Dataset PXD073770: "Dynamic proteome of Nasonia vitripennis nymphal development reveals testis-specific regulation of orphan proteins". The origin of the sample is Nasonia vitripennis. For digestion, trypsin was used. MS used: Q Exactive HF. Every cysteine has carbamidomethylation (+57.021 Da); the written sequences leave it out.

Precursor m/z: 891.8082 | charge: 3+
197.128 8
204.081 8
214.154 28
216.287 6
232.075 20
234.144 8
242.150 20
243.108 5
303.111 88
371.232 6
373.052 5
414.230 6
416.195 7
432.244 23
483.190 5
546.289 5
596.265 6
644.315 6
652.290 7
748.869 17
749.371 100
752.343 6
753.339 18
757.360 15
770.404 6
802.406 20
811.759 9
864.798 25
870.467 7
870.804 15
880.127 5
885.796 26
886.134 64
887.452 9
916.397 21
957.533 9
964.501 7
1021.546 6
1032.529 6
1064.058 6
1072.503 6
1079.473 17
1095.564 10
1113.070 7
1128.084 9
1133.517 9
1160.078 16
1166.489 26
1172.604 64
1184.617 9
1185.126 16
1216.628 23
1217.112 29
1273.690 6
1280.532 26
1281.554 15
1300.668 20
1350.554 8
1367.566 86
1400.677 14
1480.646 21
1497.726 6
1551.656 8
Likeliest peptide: QILEEM[Oxidation]GKNNARPVIFALSNPTSK
ID confidence: 90%
Competing matches: -
Chemical formula: C116H193N33O37S; Monoisotopic mass: 2672.3956 Da; Intensity explained: 37%; Observed mass: 2672.403 Da
Explained peaks: 234.144 y2+; 432.244 y4+; 546.289 y5+; 964.501 y9+; 1273.690 y12+; 957.533 y18++; 1095.564 y20++; 1160.078 y21++; 1216.628 y22++; 242.150 b2+; 1400.677 b12+; 1497.726 b13+; 749.371 b13++; 414.230 y4-H2O+; 1128.084 y21-CH4SO++; 1113.070 b20-NH3++; 214.154 a2+; 870.467 prec-CH4SO+++; 885.796 prec-H2O+++; 886.134 prec-NH3+++; 870.804 prec-CH4SO+++ iso1